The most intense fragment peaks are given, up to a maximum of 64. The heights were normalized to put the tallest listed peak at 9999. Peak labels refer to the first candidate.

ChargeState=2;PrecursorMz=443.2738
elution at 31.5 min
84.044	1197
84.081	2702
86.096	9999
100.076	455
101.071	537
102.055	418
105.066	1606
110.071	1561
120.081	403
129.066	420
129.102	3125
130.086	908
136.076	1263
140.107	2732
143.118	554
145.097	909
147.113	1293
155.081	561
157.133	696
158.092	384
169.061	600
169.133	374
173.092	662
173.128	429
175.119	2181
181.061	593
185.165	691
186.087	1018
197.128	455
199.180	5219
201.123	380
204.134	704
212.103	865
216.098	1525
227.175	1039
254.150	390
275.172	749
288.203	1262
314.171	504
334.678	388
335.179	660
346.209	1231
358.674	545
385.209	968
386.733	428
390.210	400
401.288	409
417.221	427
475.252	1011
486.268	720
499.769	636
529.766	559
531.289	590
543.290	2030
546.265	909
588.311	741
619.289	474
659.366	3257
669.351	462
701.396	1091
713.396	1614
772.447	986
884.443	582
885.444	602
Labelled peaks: imm(E-18) at 84.04, imm(K-17) at 84.08, imm(L/I) at 86.10, imm(E) at 102.06, y1-18 at 129.10, y1-17 at 130.09, y1 at 147.11, a2 at 199.18, y2 at 204.13, b2 at 227.18, y3 at 275.17, y4 at 346.21, int. K(prop)EA at 385.21, y7^2 at 386.73, y5 at 475.25, y6 at 659.37
Assignment: LIK(prop)EAAGK (confidence 0.90)
Elemental formula: C40H72N10O12
Bonds covered: 7 of 7
Source protein: Aldehyde dehydrogenase 1A1 (ALDH1A1, P00352)
Location: 253-260
Species: Homo sapiens

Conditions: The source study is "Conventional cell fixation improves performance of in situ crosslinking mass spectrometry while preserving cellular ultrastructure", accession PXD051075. The study's record names Escherichia coli and Homo sapiens. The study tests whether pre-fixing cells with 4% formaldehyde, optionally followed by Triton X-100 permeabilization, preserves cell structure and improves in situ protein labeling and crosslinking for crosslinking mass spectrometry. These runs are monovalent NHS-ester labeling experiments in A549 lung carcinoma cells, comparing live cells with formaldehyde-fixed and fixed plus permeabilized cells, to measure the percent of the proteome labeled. Enzyme: trypsin. MS/MS on Orbitrap Eclipse, fragmentation by HCD.